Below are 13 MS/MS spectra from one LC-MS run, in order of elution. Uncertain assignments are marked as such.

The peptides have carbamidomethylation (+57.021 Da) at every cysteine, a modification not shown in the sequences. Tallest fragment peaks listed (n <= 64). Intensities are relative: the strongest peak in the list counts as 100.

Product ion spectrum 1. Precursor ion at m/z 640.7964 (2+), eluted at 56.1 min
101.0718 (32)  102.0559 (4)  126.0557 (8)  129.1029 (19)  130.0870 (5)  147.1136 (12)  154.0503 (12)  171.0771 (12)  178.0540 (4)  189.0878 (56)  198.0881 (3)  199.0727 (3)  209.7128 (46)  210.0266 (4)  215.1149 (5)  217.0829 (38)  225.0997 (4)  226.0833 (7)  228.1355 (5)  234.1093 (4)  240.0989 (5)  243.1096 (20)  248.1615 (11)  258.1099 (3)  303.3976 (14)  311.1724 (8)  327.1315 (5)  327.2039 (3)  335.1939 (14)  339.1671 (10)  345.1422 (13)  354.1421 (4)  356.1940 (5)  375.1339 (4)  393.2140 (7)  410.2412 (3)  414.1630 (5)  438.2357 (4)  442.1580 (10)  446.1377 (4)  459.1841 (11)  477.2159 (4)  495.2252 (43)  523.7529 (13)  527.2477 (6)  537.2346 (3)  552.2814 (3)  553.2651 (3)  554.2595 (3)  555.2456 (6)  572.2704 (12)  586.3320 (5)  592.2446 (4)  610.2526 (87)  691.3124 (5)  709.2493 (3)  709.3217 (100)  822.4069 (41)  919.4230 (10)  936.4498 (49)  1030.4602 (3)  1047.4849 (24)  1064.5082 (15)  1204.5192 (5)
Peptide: SEQNLVDCSTK
Assignment confidence: 99%
Explained intensity: 78%
Bond coverage: 9 of 10
Observed mass: 1279.578 Da
Explained peaks: 709.3217 [y6+]; 610.2526 [y5+]; 189.0878 [a2+]; 936.4498 [y8+]; 495.2252 [y4+]; 822.4069 [y7+]; 217.0829 [b2+]; 101.0718 [immonium Q]; 1047.4849 [y9-NH3+]; 243.1096 [int(QN)]; 129.1029 [y1-H2O+]; 1064.5082 [y9+]; 335.1939 [y3+]; 345.1422 [b3+]; 523.7529 [y9-H2O++]; 147.1136 [y1+]; 572.2704 [b5+]; 459.1841 [b4+]; 248.1615 [y2+]; 919.4230 [y8-NH3+]; 442.1580 [b4-NH3+]; 555.2456 [b5-NH3+]; 327.1315 [b3-H2O+]; 356.1940 [int(QNL)]; 691.3124 [y6-H2O+]; 240.0989 [int(EQ-H2O)]; 130.0870 [y1-NH3+]; 215.1149 [int(QN-CO)]; 228.1355 [int(NL)]; 375.1339 [int(VDC)]; 592.2446 [y5-H2O+]; 102.0559 [immonium E]; 477.2159 [y4-H2O+]; 327.2039 [int(NLV)]; 258.1099 [int(EQ)]; 554.2595 [b5-H2O+]; 199.0727 [b2-H2O+]

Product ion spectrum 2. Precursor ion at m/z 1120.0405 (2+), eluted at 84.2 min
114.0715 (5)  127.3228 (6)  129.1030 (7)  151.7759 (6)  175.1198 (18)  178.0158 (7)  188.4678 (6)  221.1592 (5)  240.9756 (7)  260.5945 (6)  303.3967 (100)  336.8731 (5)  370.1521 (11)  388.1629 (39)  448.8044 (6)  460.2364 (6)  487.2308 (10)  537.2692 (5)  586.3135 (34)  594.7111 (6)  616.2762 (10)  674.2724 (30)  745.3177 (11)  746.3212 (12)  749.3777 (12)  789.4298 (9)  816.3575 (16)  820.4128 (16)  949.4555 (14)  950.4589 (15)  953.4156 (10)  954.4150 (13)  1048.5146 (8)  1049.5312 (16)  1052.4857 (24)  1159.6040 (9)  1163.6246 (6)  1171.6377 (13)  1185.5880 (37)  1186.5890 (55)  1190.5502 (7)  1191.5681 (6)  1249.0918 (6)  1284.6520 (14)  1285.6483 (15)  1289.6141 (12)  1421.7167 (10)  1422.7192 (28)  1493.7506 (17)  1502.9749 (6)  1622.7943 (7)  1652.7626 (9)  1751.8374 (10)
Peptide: YSHVEEAHVHVEAYPWQR with an M+2 precursor
Assignment confidence: 99%
Explained intensity: 56%
Bond coverage: 13 of 17
Observed mass: 2238.066 Da (M+2 peak)
Explained peaks: 1186.5890 [y9+ isotope]; 388.1629 [b3+]; 1185.5880 [y9+]; 586.3135 [y4+]; 1422.7192 [y11+ isotope]; 1052.4857 [b9+]; 175.1198 [y1+]; 820.4128 [y6+]; 816.3575 [b7+]; 950.4589 [y7+ isotope]; 1285.6483 [y10+ isotope]; 1284.6520 [y10+]; 949.4555 [y7+]; 954.4150 [b8+ isotope]; 746.3212 [b6+ isotope]; 749.3777 [y5+]; 370.1521 [b3-H2O+]; 745.3177 [b6+]; 487.2308 [b4+]; 616.2762 [b5+]; 953.4156 [b8+]; 1421.7167 [y11+]; 1048.5146 [y8+]

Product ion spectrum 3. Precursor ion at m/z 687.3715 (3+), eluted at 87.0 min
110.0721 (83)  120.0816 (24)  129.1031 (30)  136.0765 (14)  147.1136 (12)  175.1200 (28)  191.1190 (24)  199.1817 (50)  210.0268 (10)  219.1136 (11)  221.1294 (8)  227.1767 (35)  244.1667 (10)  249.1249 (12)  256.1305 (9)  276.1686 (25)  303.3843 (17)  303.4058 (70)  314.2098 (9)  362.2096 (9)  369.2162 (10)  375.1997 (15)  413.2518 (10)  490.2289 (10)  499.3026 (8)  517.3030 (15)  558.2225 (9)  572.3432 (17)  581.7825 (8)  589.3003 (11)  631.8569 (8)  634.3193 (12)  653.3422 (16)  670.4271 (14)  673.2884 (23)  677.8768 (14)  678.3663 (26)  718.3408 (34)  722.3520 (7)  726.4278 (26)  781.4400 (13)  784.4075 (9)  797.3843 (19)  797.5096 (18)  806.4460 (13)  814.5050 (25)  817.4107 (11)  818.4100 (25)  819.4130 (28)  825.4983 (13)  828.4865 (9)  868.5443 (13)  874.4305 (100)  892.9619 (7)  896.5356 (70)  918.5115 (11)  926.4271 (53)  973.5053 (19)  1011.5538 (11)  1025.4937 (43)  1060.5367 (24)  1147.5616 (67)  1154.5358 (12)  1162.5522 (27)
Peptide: ARGITINVAHVEYQTETR with an M+2 precursor
Assignment confidence: 99%
Explained intensity: 36%
Bond coverage: 10 of 17
Observed mass: 2059.093 Da (M+2 peak)
Explained peaks: 110.0721 [immonium H]; 896.5356 [b9+]; 926.4271 [y7+]; 1025.4937 [y8+]; 175.1200 [y1+]; 1162.5522 [y9+]; 726.4278 [b7+]; 276.1686 [y2+]; 191.1190 [b4-NH3++]; 797.3843 [y6+]; 797.5096 [a8+]; 517.3030 [b10++]; 136.0765 [immonium Y]; 825.4983 [b8+]; 868.5443 [a9+]; 634.3193 [y5+]; 413.2518 [b8++]; 581.7825 [y9++]; 499.3026 [b5+]

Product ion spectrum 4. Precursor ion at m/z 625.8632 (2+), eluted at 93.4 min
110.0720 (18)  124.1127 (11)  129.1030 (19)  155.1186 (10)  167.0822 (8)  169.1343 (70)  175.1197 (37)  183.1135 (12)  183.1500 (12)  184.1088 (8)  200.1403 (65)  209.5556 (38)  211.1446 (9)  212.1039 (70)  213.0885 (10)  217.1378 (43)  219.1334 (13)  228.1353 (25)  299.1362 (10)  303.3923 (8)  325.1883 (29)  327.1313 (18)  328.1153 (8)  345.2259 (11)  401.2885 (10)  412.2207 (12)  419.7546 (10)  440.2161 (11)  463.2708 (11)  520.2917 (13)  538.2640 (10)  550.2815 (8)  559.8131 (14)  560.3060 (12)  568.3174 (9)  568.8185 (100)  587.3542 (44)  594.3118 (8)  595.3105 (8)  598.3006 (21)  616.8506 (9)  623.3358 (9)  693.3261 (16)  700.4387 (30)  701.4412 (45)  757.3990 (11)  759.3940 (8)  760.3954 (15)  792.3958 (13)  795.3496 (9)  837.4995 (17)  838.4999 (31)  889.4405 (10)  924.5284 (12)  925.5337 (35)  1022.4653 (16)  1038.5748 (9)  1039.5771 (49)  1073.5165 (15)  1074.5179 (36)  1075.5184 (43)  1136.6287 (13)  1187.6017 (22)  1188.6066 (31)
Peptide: LPNSHLGELLR with an M+2 precursor
Assignment confidence: 99%
Explained intensity: 37%
Bond coverage: 8 of 10
Observed mass: 1249.712 Da (M+2 peak)
Explained peaks: 568.8185 [y10++ isotope]; 1039.5771 [y9+ isotope]; 701.4412 [y6+ isotope]; 587.3542 [y5+]; 175.1197 [y1+]; 925.5337 [y8+ isotope]; 838.4999 [y7+ isotope]; 700.4387 [y6+]; 325.1883 [b3+]; 110.0720 [immonium H]; 837.4995 [y7+]; 183.1500 [a2+]; 924.5284 [y8+]; 412.2207 [b4+]; 401.2885 [y3+]; 1038.5748 [y9+]; 568.3174 [y10++]; 211.1446 [b2+]

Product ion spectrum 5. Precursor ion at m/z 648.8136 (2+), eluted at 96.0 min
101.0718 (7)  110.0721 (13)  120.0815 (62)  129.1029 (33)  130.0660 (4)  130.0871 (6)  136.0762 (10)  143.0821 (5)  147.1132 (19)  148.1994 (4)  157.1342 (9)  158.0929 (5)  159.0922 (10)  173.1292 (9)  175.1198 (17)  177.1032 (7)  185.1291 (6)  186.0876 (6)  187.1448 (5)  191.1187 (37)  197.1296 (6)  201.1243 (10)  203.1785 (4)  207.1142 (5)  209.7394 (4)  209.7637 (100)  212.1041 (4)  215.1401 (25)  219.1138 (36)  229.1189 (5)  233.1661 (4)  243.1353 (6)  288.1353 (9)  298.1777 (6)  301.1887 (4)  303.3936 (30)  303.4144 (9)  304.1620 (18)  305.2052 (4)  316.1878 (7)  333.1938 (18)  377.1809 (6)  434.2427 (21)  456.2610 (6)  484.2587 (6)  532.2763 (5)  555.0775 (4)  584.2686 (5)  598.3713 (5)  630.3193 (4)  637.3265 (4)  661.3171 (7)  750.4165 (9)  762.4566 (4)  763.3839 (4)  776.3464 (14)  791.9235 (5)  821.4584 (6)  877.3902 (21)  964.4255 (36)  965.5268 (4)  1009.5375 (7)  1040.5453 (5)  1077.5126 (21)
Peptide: FALSTDELDER with an M+1 precursor
Assignment confidence: 99%
Explained intensity: 35%
Bond coverage: 8 of 10
Observed mass: 1295.613 Da (M+1 peak)
Explained peaks: 120.0815 [immonium F]; 191.1187 [a2+]; 219.1138 [b2+]; 964.4255 [y8+]; 877.3902 [y7+]; 1077.5126 [y9+]; 304.1620 [y2+]; 175.1198 [y1+]; 776.3464 [y6+]; 661.3171 [y5+]; 532.2763 [y4+]; 158.0929 [y1-NH3+]

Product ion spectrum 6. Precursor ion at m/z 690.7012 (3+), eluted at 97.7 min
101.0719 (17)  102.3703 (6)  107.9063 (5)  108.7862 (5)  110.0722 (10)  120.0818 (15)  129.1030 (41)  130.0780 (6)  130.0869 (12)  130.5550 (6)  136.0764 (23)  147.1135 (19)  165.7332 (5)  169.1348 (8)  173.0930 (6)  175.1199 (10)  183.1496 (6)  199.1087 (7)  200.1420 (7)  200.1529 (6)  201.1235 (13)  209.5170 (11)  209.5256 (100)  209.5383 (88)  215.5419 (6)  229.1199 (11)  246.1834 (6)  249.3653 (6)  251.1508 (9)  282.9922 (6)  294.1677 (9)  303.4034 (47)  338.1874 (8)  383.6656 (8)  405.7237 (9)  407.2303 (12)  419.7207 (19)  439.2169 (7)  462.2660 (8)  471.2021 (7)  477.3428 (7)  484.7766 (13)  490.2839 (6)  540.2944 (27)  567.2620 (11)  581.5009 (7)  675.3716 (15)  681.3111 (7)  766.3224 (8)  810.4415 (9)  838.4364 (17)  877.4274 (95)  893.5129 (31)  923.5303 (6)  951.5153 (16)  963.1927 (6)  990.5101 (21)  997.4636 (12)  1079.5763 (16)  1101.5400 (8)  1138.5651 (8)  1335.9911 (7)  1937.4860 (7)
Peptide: HRLGPNYLQIPVNCPYK with an M+1 precursor
Assignment confidence: 99%
Explained intensity: 45%
Bond coverage: 10 of 16
Observed mass: 2069.082 Da (M+1 peak)
Explained peaks: 877.4274 [y7+]; 129.1030 [y1-H2O+]; 540.2944 [b9++]; 136.0764 [immonium Y]; 990.5101 [y8+]; 147.1135 [y1+]; 419.7207 [b7++]; 838.4364 [b7+]; 101.0719 [immonium Q]; 1079.5763 [b9+]; 951.5153 [b8+]; 675.3716 [b6+]; 130.0869 [y1-NH3+]; 407.2303 [y3+]; 567.2620 [y4+]; 110.0722 [immonium H]; 810.4415 [a7+]; 294.1677 [b2+]; 338.1874 [b6++]; 1101.5400 [y9-NH3+]; 681.3111 [y5+]; 439.2169 [y7++]; 471.2021 [int(PVNC)]; 923.5303 [a8+]

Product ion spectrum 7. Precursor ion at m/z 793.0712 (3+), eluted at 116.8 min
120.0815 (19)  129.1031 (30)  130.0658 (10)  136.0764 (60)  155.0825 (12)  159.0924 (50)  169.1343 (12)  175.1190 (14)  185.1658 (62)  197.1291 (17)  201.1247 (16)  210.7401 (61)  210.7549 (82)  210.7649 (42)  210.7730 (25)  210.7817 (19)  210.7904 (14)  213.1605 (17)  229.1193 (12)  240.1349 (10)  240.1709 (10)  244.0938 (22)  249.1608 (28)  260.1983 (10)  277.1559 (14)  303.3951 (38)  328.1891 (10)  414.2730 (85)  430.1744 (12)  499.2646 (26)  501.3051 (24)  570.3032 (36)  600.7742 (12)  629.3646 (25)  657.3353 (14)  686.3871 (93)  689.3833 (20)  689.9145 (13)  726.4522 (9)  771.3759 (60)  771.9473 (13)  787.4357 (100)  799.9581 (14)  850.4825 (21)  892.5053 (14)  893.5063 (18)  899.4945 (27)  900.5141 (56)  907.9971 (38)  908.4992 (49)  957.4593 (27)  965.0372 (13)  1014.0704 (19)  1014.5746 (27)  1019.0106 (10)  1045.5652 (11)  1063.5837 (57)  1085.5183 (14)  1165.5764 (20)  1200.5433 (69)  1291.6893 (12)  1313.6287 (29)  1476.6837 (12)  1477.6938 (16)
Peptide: RDGGIASNWQDIYLTGGASPGIK with an M+1 precursor
Assignment confidence: 99%
Explained intensity: 57%
Bond coverage: 15 of 22
Observed mass: 2376.192 Da (M+1 peak)
Explained peaks: 787.4357 [y9+]; 686.3871 [y8+]; 414.2730 [y4+]; 1200.5433 [b11+]; 136.0764 [immonium Y]; 771.3759 [b8+]; 1063.5837 [y11+]; 900.5141 [y10+]; 159.0924 [immonium W]; 570.3032 [b6+]; 129.1031 [y1-H2O+]; 1313.6287 [b12+]; 249.1608 [int(IY-CO)]; 957.4593 [b9+]; 499.2646 [b5+]; 629.3646 [y7+]; 501.3051 [y5+]; 244.0938 [int(QD)]; 1477.6938 [b13+ isotope]; 201.1247 [int(DI-CO)]; 277.1559 [int(IY)]; 1085.5183 [b10+]; 657.3353 [b7+]; 430.1744 [int(WQD)]; 1476.6837 [b13+]; 229.1193 [int(DI)]; 1291.6893 [y13+]; 155.0825 [int(PG)]; 600.7742 [b11++]; 1045.5652 [y11-H2O+]; 260.1983 [y2+]

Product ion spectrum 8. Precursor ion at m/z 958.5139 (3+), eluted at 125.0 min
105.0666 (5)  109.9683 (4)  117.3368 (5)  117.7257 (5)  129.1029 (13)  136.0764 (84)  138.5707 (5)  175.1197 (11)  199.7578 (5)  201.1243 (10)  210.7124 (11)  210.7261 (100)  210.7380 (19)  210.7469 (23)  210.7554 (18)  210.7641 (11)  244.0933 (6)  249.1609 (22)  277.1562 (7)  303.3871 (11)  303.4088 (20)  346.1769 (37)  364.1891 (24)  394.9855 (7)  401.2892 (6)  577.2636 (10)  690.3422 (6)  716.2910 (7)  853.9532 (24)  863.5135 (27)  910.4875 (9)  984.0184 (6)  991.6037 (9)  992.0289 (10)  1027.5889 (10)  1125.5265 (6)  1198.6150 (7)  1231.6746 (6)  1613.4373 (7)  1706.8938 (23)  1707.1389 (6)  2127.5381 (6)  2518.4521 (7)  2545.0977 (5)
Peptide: ISYLGQDLYIPTMEQEKPVHELIR with an M+1 precursor
Assignment confidence: 90%
Explained intensity: 50%
Bond coverage: 10 of 23
Observed mass: 2872.520 Da (M+1 peak)
Explained peaks: 136.0764 [immonium Y]; 346.1769 [b3-H2O+]; 863.5135 [y7+]; 853.9532 [y14++]; 364.1891 [b3+]; 1706.8938 [y14+]; 249.1609 [int(YL-CO)]; 175.1197 [y1+]; 201.1243 [b2+]; 992.0289 [y16++]; 910.4875 [y15++]; 991.6037 [y8+]; 277.1562 [int(YL)]; 1198.6150 [y20++]; 716.2910 [int(PTMEQE)]; 1231.6746 [y10-NH3+]; 401.2892 [y3+]; 244.0933 [int(QD)]

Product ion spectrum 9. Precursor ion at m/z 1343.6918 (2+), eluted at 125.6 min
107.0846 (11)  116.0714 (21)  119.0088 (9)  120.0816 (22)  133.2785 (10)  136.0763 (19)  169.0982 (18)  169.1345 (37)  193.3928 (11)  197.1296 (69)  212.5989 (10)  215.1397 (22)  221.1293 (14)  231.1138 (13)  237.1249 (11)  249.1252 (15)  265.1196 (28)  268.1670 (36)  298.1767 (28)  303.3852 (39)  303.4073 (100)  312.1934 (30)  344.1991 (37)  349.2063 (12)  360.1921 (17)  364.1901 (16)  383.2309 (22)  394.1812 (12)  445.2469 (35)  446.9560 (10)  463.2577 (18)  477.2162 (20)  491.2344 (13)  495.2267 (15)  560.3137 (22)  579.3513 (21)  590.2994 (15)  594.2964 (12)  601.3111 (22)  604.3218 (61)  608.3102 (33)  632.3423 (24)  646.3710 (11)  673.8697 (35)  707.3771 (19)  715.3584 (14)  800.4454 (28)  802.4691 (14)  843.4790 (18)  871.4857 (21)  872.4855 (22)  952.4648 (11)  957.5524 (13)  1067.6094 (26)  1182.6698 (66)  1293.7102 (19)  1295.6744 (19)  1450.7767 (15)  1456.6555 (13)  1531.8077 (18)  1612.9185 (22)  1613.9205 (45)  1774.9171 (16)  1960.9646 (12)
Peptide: FTITYVADEN[Deamidated]GYQPQGAHLPVAPVP with an M+1 precursor
Assignment confidence: 45%
Also possible: FTITYVADENGYQPQGAHLPVAPVP with an M+2 precursor (30%); FTITYVADENGYQ[Deamidated]PQGAHLPVAPVP with an M+1 precursor (10%)
Observed mass: 2685.369 Da (M+1 peak)
Explained peaks (best match): 197.1296 [y2-H2O+]; 1182.6698 [y12+]; 604.3218 [int(PQGAHL)]; 344.1991 [b3-H2O+]; 268.1670 [int(PVA)]; 445.2469 [b4-H2O+]; 608.3102 [b5-H2O+]; 312.1934 [y3+]; 383.2309 [y4+]; 120.0816 [immonium F]; 215.1397 [y2+]; 116.0714 [y1+]; 579.3513 [y6+]; 707.3771 [b6-H2O+]; 136.0763 [immonium Y]; 1293.7102 [y13-NH3+]; 463.2577 [b4+]; 364.1901 [int(TYV)]; 249.1252 [b2+]; 221.1293 [a2+]; 957.5524 [y10+]; 231.1138 [b2-H2O+]; 1960.9646 [y19+]

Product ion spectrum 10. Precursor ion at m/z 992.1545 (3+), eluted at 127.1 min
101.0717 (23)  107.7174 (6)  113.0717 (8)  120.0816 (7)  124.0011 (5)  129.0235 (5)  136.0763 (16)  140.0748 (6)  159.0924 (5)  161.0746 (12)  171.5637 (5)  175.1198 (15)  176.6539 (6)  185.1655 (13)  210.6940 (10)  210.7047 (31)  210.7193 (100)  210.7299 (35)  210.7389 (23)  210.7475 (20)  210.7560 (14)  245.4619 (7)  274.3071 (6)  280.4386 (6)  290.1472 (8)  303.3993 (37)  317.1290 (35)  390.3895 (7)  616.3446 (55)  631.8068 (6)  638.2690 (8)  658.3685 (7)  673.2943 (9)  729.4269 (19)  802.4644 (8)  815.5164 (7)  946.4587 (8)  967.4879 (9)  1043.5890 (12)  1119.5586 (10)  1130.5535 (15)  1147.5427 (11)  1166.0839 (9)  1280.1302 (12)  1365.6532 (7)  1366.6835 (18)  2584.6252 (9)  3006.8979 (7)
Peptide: GMQVDLATGYSIEEICYSQVIPTKDR with an M+1 precursor
Assignment confidence: 90%
Explained intensity: 31%
Bond coverage: 8 of 25
Observed mass: 2973.442 Da (M+1 peak)
Explained peaks: 616.3446 [y5+]; 317.1290 [b3+]; 101.0717 [immonium Q]; 729.4269 [y6+]; 1366.6835 [y11+]; 136.0763 [immonium Y]; 175.1198 [y1+]; 1043.5890 [y9+]; 161.0746 [a2+]; 290.1472 [y2+]; 1365.6532 [b13+]

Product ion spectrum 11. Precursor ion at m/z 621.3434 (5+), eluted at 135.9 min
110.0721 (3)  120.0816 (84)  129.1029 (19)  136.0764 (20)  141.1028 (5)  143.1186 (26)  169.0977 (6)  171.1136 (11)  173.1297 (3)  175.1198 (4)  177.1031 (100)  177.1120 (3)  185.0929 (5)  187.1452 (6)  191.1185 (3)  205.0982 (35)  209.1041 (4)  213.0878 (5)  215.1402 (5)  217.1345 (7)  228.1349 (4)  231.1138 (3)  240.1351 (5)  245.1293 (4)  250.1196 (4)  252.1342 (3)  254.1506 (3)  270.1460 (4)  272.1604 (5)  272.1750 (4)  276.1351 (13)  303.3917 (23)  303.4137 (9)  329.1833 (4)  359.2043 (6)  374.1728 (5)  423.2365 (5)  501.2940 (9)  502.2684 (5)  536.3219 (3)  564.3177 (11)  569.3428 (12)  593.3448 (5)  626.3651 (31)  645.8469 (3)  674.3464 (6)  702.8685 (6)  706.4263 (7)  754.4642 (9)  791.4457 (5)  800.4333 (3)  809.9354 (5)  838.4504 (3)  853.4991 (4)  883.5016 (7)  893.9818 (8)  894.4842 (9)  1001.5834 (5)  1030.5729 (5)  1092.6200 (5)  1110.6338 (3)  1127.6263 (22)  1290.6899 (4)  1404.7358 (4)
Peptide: GFAVTLAHIFKEPATINYPFEKGPLSPR with an M+2 precursor
Assignment confidence: 99%
Explained intensity: 80%
Bond coverage: 16 of 27
Observed mass: 3101.681 Da (M+2 peak)
Explained peaks: 177.1031 [a2+]; 120.0816 [immonium F]; 205.0982 [b2+]; 626.3651 [y6+]; 143.1186 [int(AV-CO)]; 1127.6263 [y10+]; 136.0764 [immonium Y]; 276.1351 [b3+]; 569.3428 [y5+]; 564.3177 [y10++]; 171.1136 [int(AV)]; 894.4842 [y16++ isotope]; 754.4642 [y7+]; 893.9818 [y16++]; 217.1345 [int(PF-CO)]; 883.5016 [y8+]; 359.2043 [y3+]; 169.0977 [int(PA)]; 702.8685 [y12++]; 187.1452 [int(TL-CO)]; 423.2365 [int(TLAH)]; 374.1728 [int(PFE)]; 502.2684 [int(FKEP)]; 185.0929 [int(SP)]; 809.9354 [y14++]; 1030.5729 [y9+]; 593.3448 [b11++]; 215.1402 [int(TL)]; 141.1028 [int(PA-CO)]; 272.1604 [int(AVT)]; 209.1041 [int(AH)]; 1404.7358 [y12+]; 270.1460 [int(PAT)]; 175.1198 [y1+]; 272.1750 [y2+]; 329.1833 [int(TIN)]; 228.1349 [y4-NH3++]; 245.1293 [int(PF)]; 1290.6899 [y11+]; 110.0721 [immonium H]; 645.8469 [y11++]; 254.1506 [int(AVT-H2O)]; 252.1342 [int(PAT-H2O)]

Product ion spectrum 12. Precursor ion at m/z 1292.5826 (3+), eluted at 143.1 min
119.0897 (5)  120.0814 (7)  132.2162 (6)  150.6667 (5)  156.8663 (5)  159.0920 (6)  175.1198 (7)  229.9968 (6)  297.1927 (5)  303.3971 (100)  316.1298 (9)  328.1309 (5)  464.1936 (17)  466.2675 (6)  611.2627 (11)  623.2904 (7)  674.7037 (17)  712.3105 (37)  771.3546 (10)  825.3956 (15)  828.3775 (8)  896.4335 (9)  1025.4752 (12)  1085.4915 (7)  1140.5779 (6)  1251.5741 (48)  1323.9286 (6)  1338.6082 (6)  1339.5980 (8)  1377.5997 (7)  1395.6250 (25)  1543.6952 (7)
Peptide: WENPLMGWASSGDPLSNM[Oxidation]NVQFGSPEEAITFCER with an M+3 precursor
Assignment confidence: 80%
Observed mass: 3874.726 Da (M+3 peak)
Explained peaks: 1251.5741 [y10+]; 712.3105 [y5+]; 1395.6250 [y12+]; 464.1936 [y3+]; 825.3956 [y6+]; 1025.4752 [y8+]; 611.2627 [y4+]; 771.3546 [b6+]; 896.4335 [y7+]; 316.1298 [b2+]; 828.3775 [b7+]; 175.1198 [y1+]; 623.2904 [b5-NH3+]; 1085.4915 [b9+]; 120.0814 [immonium F]; 1338.6082 [y11+]; 159.0920 [immonium W]

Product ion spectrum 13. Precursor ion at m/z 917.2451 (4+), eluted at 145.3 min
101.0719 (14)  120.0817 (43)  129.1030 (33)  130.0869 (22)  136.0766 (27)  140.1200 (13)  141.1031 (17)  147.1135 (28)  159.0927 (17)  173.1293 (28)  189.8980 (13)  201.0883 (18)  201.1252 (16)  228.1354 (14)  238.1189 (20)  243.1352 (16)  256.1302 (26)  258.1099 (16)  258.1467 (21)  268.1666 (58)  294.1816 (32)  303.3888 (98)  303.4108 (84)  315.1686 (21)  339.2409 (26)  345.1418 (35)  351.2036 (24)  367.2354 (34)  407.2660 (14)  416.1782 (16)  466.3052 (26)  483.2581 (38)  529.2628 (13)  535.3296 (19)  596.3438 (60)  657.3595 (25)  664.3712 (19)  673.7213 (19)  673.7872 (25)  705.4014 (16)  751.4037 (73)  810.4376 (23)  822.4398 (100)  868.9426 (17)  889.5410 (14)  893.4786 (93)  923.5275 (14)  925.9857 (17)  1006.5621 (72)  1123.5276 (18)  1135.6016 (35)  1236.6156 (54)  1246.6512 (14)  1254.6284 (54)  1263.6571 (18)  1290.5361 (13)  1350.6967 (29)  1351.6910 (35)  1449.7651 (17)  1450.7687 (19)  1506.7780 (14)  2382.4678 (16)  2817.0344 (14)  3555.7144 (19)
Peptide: EPEELKETGQIPASINIPLGVVSQELAASEQLFK with an M+1 precursor
Assignment confidence: 90%
Explained intensity: 69%
Bond coverage: 16 of 33
Observed mass: 3664.951 Da (M+1 peak)
Explained peaks: 822.4398 [y7+]; 893.4786 [y8+]; 751.4037 [y6+]; 1006.5621 [y9+]; 596.3438 [int(PASINI)]; 268.1666 [y4++]; 1236.6156 [b11-H2O+]; 1254.6284 [b11+]; 120.0817 [immonium F]; 483.2581 [int(PASIN)]; 345.1418 [int(SQE)]; 1135.6016 [y10+]; 1351.6910 [b12+]; 367.2354 [int(PLGV)]; 129.1030 [y1-H2O+]; 294.1816 [y2+]; 1350.6967 [y12+]; 173.1293 [int(SI-CO)]; 147.1135 [y1+]; 466.3052 [int(PLGVV)]; 256.1302 [int(PAS)]; 130.0869 [y1-NH3+]; 315.1686 [int(SIN)]; 258.1467 [int(KE)]; 238.1189 [int(PAS-H2O)]; 1450.7687 [y13+ isotope]; 535.3296 [y4+]; 664.3712 [y5+]; 1123.5276 [b10-H2O+]; 1263.6571 [y11+]; 868.9426 [b16++]; 1449.7651 [y13+]; 243.1352 [int(EL)]; 416.1782 [int(ETGQ)]; 201.1252 [int(SI)]; 258.1099 [int(QE)]; 1246.6512 [y11-NH3+]; 101.0719 [immonium Q]; 407.2660 [y3+]; 228.1354 [int(IN)]

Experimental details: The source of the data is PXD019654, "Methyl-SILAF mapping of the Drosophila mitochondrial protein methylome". Source species: Drosophila melanogaster. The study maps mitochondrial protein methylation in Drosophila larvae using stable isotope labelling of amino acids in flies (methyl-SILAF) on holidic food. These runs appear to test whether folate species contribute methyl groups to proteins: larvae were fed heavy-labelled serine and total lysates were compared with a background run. The proteins had been digested by trypsin. Peptides were fragmented with HCD.